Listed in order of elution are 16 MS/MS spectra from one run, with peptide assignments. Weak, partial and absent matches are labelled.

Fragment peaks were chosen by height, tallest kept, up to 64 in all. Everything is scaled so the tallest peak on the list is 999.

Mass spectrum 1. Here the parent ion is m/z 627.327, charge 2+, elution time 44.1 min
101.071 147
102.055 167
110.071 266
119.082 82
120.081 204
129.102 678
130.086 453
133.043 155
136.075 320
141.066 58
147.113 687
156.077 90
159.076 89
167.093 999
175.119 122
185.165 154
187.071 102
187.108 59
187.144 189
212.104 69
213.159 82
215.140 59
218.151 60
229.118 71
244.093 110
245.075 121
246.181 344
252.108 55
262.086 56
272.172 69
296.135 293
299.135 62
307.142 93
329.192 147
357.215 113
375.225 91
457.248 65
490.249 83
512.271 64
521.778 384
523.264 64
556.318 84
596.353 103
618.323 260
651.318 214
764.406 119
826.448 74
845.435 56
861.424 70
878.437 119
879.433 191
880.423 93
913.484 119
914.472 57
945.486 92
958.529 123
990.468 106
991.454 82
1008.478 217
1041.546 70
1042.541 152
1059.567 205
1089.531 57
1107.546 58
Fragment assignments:
147.113 → y1 +K
246.181 → y2 +V
375.225 → y3 +E
490.249 → y4 +D
845.435 → y7 +NQI
958.529 → y8 +L
1059.567 → y9 +T
296.135 → b2 +H[+57.0215]T
523.264 → b4 +LN
651.318 → b5 +Q
764.406 → b6 +I
879.433 → b7 +D
1008.478 → b8 +E
1107.546 → b9 +V
129.102 → y1-H2O
130.086 → y1-NH3
357.215 → y3-H2O
1041.546 → y9-H2O
1042.541 → y9-NH3
521.778 → y9-NH3 2+
861.424 → b7-H2O
990.468 → b8-H2O
991.454 → b8-NH3
1089.531 → b9-H2O
167.093 → a1
618.323 → precursor-H2O 2+
187.144 → int. TL-CO
215.140 → int. TL
229.118 → int. ID
245.075 → int. DE
101.071 → immonium Q
102.055 → immonium E
110.071 → immonium H
Top candidate: H[+57.0215]TLNQIDEVK
How sure: moderate
Other possibilities: [+57.0215]-HTLNQIDEVK - very weak
Localization is not certain.

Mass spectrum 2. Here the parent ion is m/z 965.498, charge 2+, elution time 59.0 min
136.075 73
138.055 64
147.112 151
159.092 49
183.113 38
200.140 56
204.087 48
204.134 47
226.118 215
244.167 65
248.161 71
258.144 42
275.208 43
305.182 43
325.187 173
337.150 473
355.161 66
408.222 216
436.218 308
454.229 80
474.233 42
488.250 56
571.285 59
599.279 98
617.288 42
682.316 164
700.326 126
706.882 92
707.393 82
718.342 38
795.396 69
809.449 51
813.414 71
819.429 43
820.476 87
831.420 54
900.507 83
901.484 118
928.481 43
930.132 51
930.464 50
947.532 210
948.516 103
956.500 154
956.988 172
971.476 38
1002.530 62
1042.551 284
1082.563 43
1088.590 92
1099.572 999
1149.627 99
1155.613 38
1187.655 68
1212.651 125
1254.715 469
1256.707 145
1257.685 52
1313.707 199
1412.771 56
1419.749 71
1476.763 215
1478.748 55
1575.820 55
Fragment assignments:
147.112 → y1 +K
248.161 → y2 +T
1002.530 → y8
1099.572 → y9 +P
1212.651 → y10 +L
1313.707 → y11 +T
1476.763 → y12 +Y
1575.820 → y13 +V
355.161 → b3 +EPQ
454.229 → b4 +V
617.288 → b5 +Y
718.342 → b6 +T
831.420 → b7 +L
928.481 → b8 +P
1082.563 → y9-NH3
337.150 → b3-H2O
436.218 → b4-H2O
599.279 → b5-H2O
700.326 → b6-H2O
813.414 → b7-H2O
956.500 → precursor-H2O 2+
956.988 → precursor-NH3 2+
226.118 → int. PQ
325.187 → int. PQV
488.250 → int. PQVY
571.285 → int. RD[+57.0215]EL
136.075 → immonium Y
Top candidate: EPQVYTLPPSRD[+57.0215]ELTK
How sure: very weak
Other possibilities: EPQVYTLPPSRDE[+57.0215]LTK - very weak
Localization is not certain.

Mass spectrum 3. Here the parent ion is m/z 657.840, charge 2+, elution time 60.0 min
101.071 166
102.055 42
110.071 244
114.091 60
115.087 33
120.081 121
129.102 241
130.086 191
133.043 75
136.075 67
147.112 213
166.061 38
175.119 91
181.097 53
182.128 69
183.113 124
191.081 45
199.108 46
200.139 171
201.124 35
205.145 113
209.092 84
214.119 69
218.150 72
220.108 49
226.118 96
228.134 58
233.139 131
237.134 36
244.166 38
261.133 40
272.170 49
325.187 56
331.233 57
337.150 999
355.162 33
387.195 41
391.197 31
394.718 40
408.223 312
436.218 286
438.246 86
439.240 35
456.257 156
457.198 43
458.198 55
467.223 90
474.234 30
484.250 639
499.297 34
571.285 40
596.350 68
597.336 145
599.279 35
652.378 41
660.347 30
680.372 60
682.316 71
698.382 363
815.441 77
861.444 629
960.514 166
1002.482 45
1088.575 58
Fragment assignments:
175.119 → y1 +R
387.195 → y3 +PS[+27.9949]
484.250 → y4 +P
597.336 → y5 +L
698.382 → y6 +T
861.444 → y7 +Y
960.514 → y8 +V
1088.575 → y9 +Q
355.162 → b3 +EPQ
467.223 → y4-NH3
680.372 → y6-H2O
209.092 → b2-H2O
337.150 → b3-H2O
436.218 → b4-H2O
599.279 → b5-H2O
102.055 → a1
199.108 → a2
200.139 → int. QV-CO
226.118 → int. PQ
228.134 → int. QV
325.187 → int. PQV
391.197 → int. QVY
101.071 → immonium Q
136.075 → immonium Y
Top candidate: EPQVYTLPPS[+27.9949]R
How sure: strong

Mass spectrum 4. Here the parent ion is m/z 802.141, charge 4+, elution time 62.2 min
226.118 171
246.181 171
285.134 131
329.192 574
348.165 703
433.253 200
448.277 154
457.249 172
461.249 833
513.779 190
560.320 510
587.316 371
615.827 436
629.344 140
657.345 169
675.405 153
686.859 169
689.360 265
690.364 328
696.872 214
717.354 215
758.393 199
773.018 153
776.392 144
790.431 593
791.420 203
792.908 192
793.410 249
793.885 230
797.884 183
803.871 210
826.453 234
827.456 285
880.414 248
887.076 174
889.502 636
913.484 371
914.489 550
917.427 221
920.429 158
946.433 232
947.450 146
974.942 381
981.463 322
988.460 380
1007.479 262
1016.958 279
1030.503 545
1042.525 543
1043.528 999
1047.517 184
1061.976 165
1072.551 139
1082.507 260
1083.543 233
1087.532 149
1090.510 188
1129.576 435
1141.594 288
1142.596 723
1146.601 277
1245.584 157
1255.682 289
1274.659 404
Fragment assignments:
246.181 → y2 +VK
448.277 → y4 +TT
675.405 → y6 +QV
790.431 → y7 +D
889.502 → y8 +V
513.779 → y9 2+ +H
587.316 → y10 2+ +F
917.427 → y15 2+
974.942 → y16 2+ +D
1007.479 → y24 3+
657.345 → b5
1030.503 → b8 +PFE
1129.576 → b9 +V
629.344 → b10 2+ +K
686.859 → b11 2+ +D
1016.958 → b16 2+
1090.510 → b17 2+ +F
773.018 → b18 3+ +H
887.076 → b21 3+ +VDQ
797.884 → precursor-NH3 4+
Top candidate: GKWERPFEVKDTEEED[+57.0215]FHVDQVTTVK
How sure: very weak
Other possibilities: GKWERPFEVKDTE[+57.0215]EEDFHVDQVTTVK - very weak; GKWERPFEVKDTEEE[+57.0215]DFHVDQVTTVK - very weak; GKWERPFEVKDTEE[+57.0215]EDFHVDQVTTVK - very weak
Localization is not certain.

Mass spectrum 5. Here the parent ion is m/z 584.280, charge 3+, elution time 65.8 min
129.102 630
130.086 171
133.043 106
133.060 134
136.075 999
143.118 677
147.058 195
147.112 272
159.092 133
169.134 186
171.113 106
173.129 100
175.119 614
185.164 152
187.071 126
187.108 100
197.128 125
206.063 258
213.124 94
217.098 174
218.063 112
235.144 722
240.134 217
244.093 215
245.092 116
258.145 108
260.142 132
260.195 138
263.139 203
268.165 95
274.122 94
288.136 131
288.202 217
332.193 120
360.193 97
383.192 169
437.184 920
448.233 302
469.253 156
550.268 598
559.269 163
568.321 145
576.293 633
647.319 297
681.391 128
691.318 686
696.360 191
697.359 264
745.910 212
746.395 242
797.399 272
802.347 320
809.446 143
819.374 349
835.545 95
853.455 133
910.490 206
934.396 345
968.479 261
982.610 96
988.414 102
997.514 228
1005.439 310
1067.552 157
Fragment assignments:
175.119 → y1 +R
288.202 → y2 +I
448.233 → y3 +C[+57.0215]
576.293 → y4 +Q
691.318 → y5 +D
819.374 → y6 +Q
934.396 → y7 +D
1005.439 → y8 +A
437.184 → b3 +[+43.0058]-YVM
550.268 → b4 +L
647.319 → b5 +P
746.395 → b6 +V
559.269 → y4-NH3
802.347 → y6-NH3
988.414 → y8-NH3
288.136 → b2-H2O
143.118 → int. VA-CO
169.134 → int. PV-CO
171.113 → int. VA
187.071 → int. AD
197.128 → int. PV
244.093 → int. DQ
268.165 → int. PVA
274.122 → int. C[+57.0215]I
383.192 → int. PVAD
133.043 → immonium C(cam)
136.075 → immonium Y
Top candidate: [+43.0058]-YVMLPVADQDQC[+57.0215]IR
How sure: moderate

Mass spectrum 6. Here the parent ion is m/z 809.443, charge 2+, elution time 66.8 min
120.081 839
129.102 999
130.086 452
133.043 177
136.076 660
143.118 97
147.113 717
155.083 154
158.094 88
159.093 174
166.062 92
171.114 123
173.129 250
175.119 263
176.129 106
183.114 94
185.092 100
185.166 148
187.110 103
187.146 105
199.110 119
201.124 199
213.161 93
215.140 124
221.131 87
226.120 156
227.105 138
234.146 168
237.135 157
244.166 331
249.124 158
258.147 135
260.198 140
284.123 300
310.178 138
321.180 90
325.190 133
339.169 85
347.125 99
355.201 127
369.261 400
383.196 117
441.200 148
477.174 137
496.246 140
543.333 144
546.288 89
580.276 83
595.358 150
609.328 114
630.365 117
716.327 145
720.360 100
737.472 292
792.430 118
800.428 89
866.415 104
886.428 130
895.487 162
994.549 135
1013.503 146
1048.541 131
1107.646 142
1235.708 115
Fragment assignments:
147.113 → y1 +K
260.198 → y2 +L
543.333 → y4 +PW
630.365 → y5 +S
895.487 → y7 +AH[+57.0215]
994.549 → y8 +V
1107.646 → y9 +L
1235.708 → y10 +Q
155.083 → b2 +GP
284.123 → b3 +E
383.196 → b4 +V
129.102 → y1-H2O
130.086 → y1-NH3
355.201 → a4
800.428 → precursor-H2O 2+
159.093 → immonium W
Top candidate: GPEVQLVAH[+57.0215]SPWLK
How sure: moderate

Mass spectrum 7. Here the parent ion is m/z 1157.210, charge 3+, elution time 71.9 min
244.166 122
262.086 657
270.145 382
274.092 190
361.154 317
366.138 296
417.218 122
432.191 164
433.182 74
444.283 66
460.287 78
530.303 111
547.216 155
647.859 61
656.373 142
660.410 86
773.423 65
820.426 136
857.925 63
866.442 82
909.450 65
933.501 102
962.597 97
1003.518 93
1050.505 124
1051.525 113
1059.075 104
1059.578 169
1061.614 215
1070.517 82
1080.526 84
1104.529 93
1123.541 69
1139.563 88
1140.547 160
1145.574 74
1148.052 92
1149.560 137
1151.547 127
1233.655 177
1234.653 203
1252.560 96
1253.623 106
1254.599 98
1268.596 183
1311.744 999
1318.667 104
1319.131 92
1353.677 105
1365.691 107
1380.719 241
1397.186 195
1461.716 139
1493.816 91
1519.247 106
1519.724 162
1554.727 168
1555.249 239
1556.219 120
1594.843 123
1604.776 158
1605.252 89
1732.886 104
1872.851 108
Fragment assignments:
460.287 → y4
660.410 → y6 +TV
820.426 → y7 +C[+57.0215]
933.501 → y8 +L
1061.614 → y9 +K
1233.655 → y11 +GD
1380.719 → y12 +F
1493.816 → y13 +L
1594.843 → y14 +T
1059.578 → y18 2+
1318.667 → y22 2+
1519.724 → y26 2+
1555.249 → y27 2+ +A
1604.776 → y28 2+ +V
262.086 → b2 +TC[+57.0215]
361.154 → b3 +V
432.191 → b4 +A
547.216 → b5 +D
1151.547 → precursor-NH3 3+
1234.653 → y11 isotope
Top candidate: TC[+57.0215]VADESAENC[+57.0215]DK[+58.0055]SLHTLFGDKLC[+57.0215]TVATLR
How sure: moderate

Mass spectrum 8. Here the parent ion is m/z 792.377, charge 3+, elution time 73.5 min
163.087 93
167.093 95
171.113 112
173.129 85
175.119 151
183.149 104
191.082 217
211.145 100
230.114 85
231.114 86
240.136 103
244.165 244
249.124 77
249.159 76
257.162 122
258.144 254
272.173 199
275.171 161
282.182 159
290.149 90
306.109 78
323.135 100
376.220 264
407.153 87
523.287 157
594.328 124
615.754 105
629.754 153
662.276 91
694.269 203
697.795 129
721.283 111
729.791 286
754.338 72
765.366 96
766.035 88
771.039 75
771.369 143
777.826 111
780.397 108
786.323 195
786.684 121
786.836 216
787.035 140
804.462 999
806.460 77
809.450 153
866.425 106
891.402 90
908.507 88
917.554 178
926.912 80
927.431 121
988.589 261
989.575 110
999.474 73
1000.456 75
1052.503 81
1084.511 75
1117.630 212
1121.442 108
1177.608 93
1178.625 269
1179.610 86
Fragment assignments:
275.171 → y2 +QK
376.220 → y3 +T
523.287 → y4 +F
594.328 → y5 +A
804.462 → y7 +PL
917.554 → y8 +L
988.589 → y9 +A
1117.630 → y10 +E
323.135 → b3 +KGD[+21.9819]
1121.442 → b10
629.754 → b11 2+ +H
694.269 → b12 2+ +E
729.791 → b13 2+ +A
786.323 → b14 2+ +L
891.402 → b16 2+ +PL
926.912 → b17 2+ +A
1000.456 → b18 2+ +F
257.162 → y2-H2O
258.144 → y2-NH3
306.109 → b3-NH3
407.153 → b4-NH3
721.283 → b13-NH3 2+
777.826 → b14-NH3 2+
771.039 → precursor-CH4SO 3+
183.149 → int. LP-CO
211.145 → int. LP
230.114 → int. TQ
231.114 → int. TF-H2O
249.124 → int. TF
282.182 → int. ALP
771.369 → precursor-CH4SO 3+ isotope
Top candidate: KGDTFSC[+57.0215]M[+15.9949]VGHEALPLAFTQK with a sodium ion in place of a proton (+21.982 Da); the site is not settled
How sure: strong

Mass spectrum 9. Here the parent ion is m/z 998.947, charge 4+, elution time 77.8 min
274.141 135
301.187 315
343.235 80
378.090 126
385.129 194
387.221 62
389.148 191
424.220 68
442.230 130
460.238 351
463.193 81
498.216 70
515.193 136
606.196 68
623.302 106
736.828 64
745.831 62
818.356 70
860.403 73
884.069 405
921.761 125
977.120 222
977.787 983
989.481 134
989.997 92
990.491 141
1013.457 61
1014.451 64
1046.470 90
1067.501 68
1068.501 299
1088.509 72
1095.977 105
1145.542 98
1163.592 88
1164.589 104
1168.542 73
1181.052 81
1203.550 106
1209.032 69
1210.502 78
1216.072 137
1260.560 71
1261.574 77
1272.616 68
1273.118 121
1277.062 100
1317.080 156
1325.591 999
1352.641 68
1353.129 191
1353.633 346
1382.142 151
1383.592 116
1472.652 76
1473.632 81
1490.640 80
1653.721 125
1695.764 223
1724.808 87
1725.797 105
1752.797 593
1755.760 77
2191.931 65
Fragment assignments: -
Top candidate: not identified

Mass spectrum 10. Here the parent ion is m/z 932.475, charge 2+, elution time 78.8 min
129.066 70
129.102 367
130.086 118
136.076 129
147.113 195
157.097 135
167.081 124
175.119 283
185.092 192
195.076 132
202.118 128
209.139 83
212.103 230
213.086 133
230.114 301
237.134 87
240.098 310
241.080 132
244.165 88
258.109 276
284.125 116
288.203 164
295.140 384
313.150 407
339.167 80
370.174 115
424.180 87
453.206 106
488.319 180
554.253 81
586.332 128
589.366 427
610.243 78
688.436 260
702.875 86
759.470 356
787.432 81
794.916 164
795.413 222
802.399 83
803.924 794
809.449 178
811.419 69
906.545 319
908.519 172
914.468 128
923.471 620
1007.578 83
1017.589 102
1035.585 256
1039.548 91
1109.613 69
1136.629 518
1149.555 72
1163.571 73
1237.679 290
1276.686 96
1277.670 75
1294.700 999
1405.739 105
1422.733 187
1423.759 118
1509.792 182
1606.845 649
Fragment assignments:
175.119 → y1 +R
288.203 → y2 +L
488.319 → y4 +SI
589.366 → y5 +T
688.436 → y6 +V
759.470 → y7 +A
906.545 → y8 +F
1035.585 → y9 +T[+27.9949]
1136.629 → y10 +T
1237.679 → y11 +T
1294.700 → y12 +G
1509.792 → y14 +SQ
1606.845 → y15 +P
803.924 → y15 2+
258.109 → b2 +QE
1276.686 → y12-H2O
1277.670 → y12-NH3
1405.739 → y13-NH3
702.875 → y13-H2O 2+
794.916 → y15-H2O 2+
795.413 → y15-NH3 2+
240.098 → b2-H2O
241.080 → b2-NH3
424.180 → b4-H2O
610.243 → b6-NH3
230.114 → a2
923.471 → precursor-H2O 2+
157.097 → int. PS-CO
167.081 → int. PS-H2O
185.092 → int. PS
295.140 → int. PSQ-H2O
313.150 → int. PSQ
370.174 → int. PSQG
Top candidate: QEPSQGTTT[+27.9949]FAVTSILR
How sure: moderate
Other possibilities: QEPSQGTT[+27.9949]TFAVTSILR - very weak
Localization is not certain.

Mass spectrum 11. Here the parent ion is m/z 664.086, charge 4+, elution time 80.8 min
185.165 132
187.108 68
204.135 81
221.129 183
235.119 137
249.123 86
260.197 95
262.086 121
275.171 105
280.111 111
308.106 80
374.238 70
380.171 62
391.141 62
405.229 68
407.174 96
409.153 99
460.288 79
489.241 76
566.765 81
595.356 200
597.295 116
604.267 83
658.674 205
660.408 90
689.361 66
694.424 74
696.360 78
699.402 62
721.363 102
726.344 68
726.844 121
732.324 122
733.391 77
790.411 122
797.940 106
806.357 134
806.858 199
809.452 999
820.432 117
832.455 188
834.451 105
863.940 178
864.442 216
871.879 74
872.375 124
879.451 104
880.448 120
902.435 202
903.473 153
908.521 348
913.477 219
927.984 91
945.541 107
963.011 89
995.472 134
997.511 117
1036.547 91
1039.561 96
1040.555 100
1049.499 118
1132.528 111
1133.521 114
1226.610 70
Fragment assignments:
204.135 → y2 +GK
275.171 → y3 +A
374.238 → y4 +V
689.361 → y6 +WE
790.411 → y7 +T
1040.555 → y9 +HL
1226.610 → y11 +DA
863.940 → y16 2+
913.477 → y17 2+ +V
963.011 → y18 2+ +V
1036.547 → y19 2+ +F
187.108 → y2-NH3
864.442 → y16 2+ isotope
Top candidate: ATFTC[+57.0215]FVVGSDLKDAHLTWEVAGK with an M+1 precursor
How sure: strong

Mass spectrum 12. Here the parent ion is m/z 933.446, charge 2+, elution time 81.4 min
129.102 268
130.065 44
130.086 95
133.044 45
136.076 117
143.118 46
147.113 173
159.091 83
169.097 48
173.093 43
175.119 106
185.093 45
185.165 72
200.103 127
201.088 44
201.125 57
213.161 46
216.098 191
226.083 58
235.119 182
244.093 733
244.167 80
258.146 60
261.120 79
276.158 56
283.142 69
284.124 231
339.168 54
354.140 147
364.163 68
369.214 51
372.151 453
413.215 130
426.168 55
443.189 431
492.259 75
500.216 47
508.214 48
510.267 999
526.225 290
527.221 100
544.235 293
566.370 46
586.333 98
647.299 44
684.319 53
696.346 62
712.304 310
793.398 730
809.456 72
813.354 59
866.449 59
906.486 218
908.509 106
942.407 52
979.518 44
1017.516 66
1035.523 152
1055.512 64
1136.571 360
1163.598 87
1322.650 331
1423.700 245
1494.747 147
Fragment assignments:
147.113 → y1 +K
276.158 → y2 +E
413.215 → y3 +H
510.267 → y4 +P
696.346 → y5 +W
793.398 → y6 +P
906.486 → y7 +L
1035.523 → y8 +E
1136.571 → y9 +T
1322.650 → y10 +W
1423.700 → y11 +T
1494.747 → y12 +A
244.093 → b3 +[+27.9949]-SGA
372.151 → b4 +Q
443.189 → b5 +A
544.235 → b6 +T
129.102 → y1-H2O
130.086 → y1-NH3
258.146 → y2-H2O
492.259 → y4-H2O
1017.516 → y8-H2O
226.083 → b3-H2O
354.140 → b4-H2O
526.225 → b6-H2O
712.304 → b7-H2O
813.354 → b8-H2O
216.098 → a3
173.093 → int. AT
200.103 → int. AQ
235.119 → int. PH
364.163 → int. PHE
159.091 → immonium W
Top candidate: [+27.9949]-SGAQATWTELPWPHEK
How sure: weak
Other possibilities: S[+27.9949]GAQATWTELPWPHEK - very weak
Localization is not certain.

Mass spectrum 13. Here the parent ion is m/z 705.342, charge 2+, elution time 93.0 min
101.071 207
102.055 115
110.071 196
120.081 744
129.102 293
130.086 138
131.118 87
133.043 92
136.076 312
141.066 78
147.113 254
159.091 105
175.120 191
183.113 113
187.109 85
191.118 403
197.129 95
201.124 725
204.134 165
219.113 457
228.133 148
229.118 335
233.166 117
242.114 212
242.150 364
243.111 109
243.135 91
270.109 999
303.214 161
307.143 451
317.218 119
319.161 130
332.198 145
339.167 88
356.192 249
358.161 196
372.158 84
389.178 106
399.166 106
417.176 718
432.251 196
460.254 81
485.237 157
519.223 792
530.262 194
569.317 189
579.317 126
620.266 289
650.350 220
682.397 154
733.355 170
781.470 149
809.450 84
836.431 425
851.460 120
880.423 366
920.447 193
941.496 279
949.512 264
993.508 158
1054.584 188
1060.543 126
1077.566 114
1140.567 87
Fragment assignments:
147.113 → y1 +K
307.143 → y2 +C[+57.0215]
519.223 → y4 +PD
620.266 → y5 +T
733.355 → y6 +L
880.423 → y7 +F
993.508 → y8 +L
1140.567 → y9 +F
270.109 → b2 +[+26.0157]-EN
417.176 → b3 +F
530.262 → b4 +L
129.102 → y1-H2O
130.086 → y1-NH3
399.166 → b3-H2O
242.114 → a2
389.178 → a3
102.055 → immonium E
120.081 → immonium F
133.043 → immonium C(cam)
Top candidate: [+26.0157]-ENFLFLTPDC[+57.0215]K
How sure: strong

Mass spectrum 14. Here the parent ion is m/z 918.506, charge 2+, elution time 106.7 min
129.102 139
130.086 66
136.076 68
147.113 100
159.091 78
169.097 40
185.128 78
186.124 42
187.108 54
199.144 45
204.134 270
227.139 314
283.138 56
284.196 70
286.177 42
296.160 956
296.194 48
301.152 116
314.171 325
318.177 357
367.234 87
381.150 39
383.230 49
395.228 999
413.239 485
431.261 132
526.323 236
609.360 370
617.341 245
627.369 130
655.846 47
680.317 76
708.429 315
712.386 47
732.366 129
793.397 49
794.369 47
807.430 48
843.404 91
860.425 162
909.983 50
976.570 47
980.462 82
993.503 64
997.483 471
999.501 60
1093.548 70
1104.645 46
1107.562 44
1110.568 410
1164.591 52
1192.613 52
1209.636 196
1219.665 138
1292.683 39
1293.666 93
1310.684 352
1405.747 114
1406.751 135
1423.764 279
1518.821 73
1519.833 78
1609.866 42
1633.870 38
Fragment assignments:
147.113 → y1 +K
204.134 → y2 +G
318.177 → y3 +N
431.261 → y4 +L
617.341 → y5 +W
732.366 → y6 +D
860.425 → y7 +Q
997.483 → y8 +H
1110.568 → y9 +L
1209.636 → y10 +V
1310.684 → y11 +T
655.846 → y11 2+
1423.764 → y12 +L
712.386 → y12 2+
1609.866 → y14 +SV
227.139 → b2 +[+27.9949]-VV
314.171 → b3 +S
413.239 → b4 +V
526.323 → b5 +L
627.369 → b6 +T
1104.645 → b10
1219.665 → b11 +D
1405.747 → b12 +W
1518.821 → b13 +L
129.102 → y1-H2O
130.086 → y1-NH3
186.124 → y2-H2O
187.108 → y2-NH3
301.152 → y3-NH3
843.404 → y7-NH3
980.462 → y8-NH3
1093.548 → y9-NH3
1192.613 → y10-NH3
1292.683 → y11-H2O
1293.666 → y11-NH3
1406.751 → y12-NH3
296.160 → b3-H2O
395.228 → b4-H2O
609.360 → b6-H2O
708.429 → b7-H2O
199.144 → a2
286.177 → a3
909.983 → precursor-NH3 2+
381.150 → int. HQD
159.091 → immonium W
1519.833 → b13 isotope
Top candidate: [+27.9949]-VVSVLTVLHQDWLNGK
How sure: strong

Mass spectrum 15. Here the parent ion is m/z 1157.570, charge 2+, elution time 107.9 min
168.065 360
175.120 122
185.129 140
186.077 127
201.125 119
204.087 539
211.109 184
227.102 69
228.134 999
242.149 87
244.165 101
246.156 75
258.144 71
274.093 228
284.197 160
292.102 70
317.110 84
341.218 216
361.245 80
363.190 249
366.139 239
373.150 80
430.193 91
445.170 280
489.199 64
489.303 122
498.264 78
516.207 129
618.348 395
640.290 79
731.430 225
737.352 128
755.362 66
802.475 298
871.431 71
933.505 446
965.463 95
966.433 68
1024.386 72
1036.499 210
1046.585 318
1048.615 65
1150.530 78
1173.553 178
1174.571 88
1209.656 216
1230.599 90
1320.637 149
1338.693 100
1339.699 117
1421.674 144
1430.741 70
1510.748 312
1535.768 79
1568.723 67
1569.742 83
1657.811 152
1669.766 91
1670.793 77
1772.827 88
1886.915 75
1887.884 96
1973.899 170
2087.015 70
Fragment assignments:
361.245 → y3 +TIK
489.303 → y4 +Q
618.348 → y5 +E
731.430 → y6 +I
802.475 → y7 +A
933.505 → y8 +M
1046.585 → y9 +I
1209.656 → y10 +Y
1338.693 → y11 +E
1510.748 → y12 +D[+57.0215]
1657.811 → y13 +F
1772.827 → y14 +D
1886.915 → y15 +N
1973.899 → y16 +S
2087.015 → y17 +L
228.134 → b2 +VQ
341.218 → b3 +L
211.109 → b2-NH3
640.290 → b6-NH3
185.129 → int. AI
201.125 → int. LS
242.149 → int. QL
317.110 → int. SND
430.193 → int. LSND
1339.699 → y11 isotope
Top candidate: VQLSNDFD[+57.0215]EYIMAIEQTIK
How sure: strong

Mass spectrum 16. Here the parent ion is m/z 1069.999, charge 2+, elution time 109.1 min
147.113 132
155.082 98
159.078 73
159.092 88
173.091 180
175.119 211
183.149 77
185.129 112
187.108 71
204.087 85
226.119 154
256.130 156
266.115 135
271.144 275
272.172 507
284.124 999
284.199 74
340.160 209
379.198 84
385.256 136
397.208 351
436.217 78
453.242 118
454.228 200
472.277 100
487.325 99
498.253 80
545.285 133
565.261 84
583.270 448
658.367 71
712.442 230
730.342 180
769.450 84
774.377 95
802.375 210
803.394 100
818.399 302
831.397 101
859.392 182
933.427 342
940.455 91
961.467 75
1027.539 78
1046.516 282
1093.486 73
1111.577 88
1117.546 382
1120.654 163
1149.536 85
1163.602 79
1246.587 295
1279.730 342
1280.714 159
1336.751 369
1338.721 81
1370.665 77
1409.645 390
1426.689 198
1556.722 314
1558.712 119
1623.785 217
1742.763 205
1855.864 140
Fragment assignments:
175.119 → y1 +R
272.172 → y2 +P
385.256 → y3 +I
545.285 → y4 +C[+57.0215]
658.367 → y5 +L
818.399 → y6 +C[+57.0215]
933.427 → y7 +D
1046.516 → y8 +L
1117.546 → y9 +A
1246.587 → y10 +E
1409.645 → y11 +Y
1556.722 → y12 +F
1742.763 → y14 +GE
1855.864 → y15 +L
284.124 → b2 +[+26.0157]-EQ
397.208 → b3 +L
454.228 → b4 +G
583.270 → b5 +E
730.342 → b6 +F
1093.486 → b9 +YEA
266.115 → b2-H2O
379.198 → b3-H2O
436.217 → b4-H2O
565.261 → b5-H2O
256.130 → a2
185.129 → int. AL
Top candidate: [+26.0157]-EQLGEFYEALDC[+57.0215]LC[+57.0215]IPR
How sure: strong

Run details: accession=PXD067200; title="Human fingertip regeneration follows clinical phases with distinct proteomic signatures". Species: Homo sapiens. Sample details: material: wound fluid; clinical group: fingertip amputation wound; treatment: silicone finger cap. Cleaved with trypsin. Analysis was carried out on Q Exactive HF.